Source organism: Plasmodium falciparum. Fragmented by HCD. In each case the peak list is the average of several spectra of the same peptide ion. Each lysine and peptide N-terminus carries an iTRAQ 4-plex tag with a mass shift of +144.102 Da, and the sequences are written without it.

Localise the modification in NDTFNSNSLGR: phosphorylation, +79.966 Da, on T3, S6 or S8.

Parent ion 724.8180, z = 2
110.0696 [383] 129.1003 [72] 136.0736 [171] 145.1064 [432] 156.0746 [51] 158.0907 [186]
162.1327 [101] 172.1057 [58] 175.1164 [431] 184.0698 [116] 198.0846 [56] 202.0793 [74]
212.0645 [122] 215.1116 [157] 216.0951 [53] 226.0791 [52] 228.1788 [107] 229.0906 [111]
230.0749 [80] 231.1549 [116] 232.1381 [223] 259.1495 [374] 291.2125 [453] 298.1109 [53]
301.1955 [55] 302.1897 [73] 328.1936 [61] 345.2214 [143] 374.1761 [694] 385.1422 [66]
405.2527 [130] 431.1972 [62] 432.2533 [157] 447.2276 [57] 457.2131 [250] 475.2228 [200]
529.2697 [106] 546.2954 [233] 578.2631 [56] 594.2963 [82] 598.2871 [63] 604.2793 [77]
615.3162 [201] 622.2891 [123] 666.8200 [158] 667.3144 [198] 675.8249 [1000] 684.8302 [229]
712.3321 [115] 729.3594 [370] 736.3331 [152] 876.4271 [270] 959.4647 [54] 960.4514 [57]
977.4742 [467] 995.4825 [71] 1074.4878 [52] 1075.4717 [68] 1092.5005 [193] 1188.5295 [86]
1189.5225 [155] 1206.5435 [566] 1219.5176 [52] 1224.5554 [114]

Compatible with y4 at 432.2533 and y5 at 546.2954: S6. Not compatible: S8. Ion(s) b3 at 475.2228, b4 at 622.2891 and b5 at 736.3331: match for S6, no match for T3. The modification sits at S6, so the peptide is NDTFNS(ph)NSLGR.

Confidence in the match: 0.99
Matched peaks:
y1: 175.1164
y2: 232.1381
y3: 345.2214
y4: 432.2533
y5: 546.2954
b1: 259.1495
b2: 374.1761
b3: 475.2228
b4: 622.2891
b5: 736.3331
y1-NH3: 158.0907
y2-NH3: 215.1116
y3-NH3: 328.1936
y5-NH3: 529.2697
y6-H3PO4: 615.3162
y7-H3PO4: 729.3594
y8-H3PO4: 876.4271
y9-H3PO4: 977.4742
y10-H3PO4: 1092.5005
b3-H2O: 457.2131
b4-H2O: 604.2793
a1: 231.1549
a3: 447.2276
a4: 594.2963
precursor-H3PO4 2+: 675.8249
int. NS-H2O: 184.0698
int. NS: 202.0793
whole tag: 145.1064